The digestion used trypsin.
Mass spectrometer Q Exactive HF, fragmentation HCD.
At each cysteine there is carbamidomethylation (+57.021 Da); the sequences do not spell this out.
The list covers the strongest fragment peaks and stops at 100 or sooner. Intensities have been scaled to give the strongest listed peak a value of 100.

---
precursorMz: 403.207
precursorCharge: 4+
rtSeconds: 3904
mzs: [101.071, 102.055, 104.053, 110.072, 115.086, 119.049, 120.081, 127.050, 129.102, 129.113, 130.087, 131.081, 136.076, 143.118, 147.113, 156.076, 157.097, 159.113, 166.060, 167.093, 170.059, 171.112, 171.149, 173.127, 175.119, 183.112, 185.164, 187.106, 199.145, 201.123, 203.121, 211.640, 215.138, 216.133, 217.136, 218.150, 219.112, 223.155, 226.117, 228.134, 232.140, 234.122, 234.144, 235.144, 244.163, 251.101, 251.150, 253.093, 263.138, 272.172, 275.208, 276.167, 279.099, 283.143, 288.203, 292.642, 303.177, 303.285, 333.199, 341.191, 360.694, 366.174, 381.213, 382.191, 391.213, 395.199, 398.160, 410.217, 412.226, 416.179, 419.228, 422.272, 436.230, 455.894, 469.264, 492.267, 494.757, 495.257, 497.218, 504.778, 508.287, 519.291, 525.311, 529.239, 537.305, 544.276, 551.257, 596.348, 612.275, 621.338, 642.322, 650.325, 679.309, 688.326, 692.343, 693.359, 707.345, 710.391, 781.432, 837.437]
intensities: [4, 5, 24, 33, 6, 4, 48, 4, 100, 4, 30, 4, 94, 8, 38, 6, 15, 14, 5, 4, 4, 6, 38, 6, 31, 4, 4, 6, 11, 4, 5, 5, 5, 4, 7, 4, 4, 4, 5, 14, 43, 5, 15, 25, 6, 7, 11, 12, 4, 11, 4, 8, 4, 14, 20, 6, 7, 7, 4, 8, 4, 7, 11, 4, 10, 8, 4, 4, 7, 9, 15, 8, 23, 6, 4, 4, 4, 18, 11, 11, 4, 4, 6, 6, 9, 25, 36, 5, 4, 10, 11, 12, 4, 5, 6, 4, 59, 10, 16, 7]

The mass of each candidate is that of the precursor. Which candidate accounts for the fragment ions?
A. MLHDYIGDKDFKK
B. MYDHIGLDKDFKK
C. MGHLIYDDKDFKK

Candidate A, MLHDYIGDKDFKK.

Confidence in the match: 99%
Peak labels:
  104.053 imm M
  110.072 imm H
  120.081 imm F
  129.102 y1-H2O
  130.087 y1-NH3
  136.076 imm Y
  147.113 y1
  211.640 y3++
  217.136 a2
  275.208 y2
  333.199 y5++
  366.174 int LHD
  382.191 b3
  410.217 y10+++
  416.179 int GDKD
  419.228 y7++
  422.272 y3
  455.894 y11+++
  497.218 b4
  519.291 y4-H2O
  529.239 int LHDY
  537.305 y4
  837.437 y7